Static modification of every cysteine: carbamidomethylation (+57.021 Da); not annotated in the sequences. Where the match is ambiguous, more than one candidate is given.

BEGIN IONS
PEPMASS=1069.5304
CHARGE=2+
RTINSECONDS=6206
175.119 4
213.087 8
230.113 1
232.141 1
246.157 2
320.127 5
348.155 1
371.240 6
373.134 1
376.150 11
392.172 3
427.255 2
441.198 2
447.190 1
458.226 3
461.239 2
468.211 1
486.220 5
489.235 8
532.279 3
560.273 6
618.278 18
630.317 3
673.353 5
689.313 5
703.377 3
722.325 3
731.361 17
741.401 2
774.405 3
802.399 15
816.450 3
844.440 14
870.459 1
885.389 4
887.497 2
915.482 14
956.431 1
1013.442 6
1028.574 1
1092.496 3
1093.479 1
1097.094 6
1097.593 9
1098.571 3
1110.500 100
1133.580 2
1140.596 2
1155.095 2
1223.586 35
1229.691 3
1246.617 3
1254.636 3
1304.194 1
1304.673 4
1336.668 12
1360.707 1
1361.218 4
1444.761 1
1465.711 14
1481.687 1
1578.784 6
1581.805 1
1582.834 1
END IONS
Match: ALPDYLEILPGAYSGSVCGR
Posterior probability: 99%
Also possible: n/a
Mods: only the fixed ones
Elemental formula: C95H148N24O30S
Monoisotopic mass: 2137.0514 Da
Precursor mass error: -2.4 ppm
From protein: MBL fold metallo-hydrolase (EHO51_17870, A0A3G8MD09)
Protein positions: 169-188
Measured neutral mass: 2137.046 Da
Stretches of unproven order: A1-Y5, S14-V17
Peak labels:
y1	175.119
y2	232.141
y3	392.172
y7	722.325
y8	885.389
y9	956.431
y10	1013.442
y11	1110.500
y12	1223.586
y13	1336.668
y14	1465.711
y15	1578.784
b5	560.273
b6	673.353
b7	802.399
b8	915.482
b9	1028.574
y11-H2O	1092.496
y11-NH3	1093.479
a5	532.279
a7	774.405
internal-PD	213.087
internal-PDY	376.150
internal-LPDY	489.235
internal-PDYLE	618.278
internal-PDYLEI	731.361

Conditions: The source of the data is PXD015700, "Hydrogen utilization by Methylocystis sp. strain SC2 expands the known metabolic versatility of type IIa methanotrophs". This sample is of Methylocystis hydrogenophila origin. Sample conditions: strain: SC2; material: cells. Enzyme: trypsin. Mass spectrometer: Q Exactive.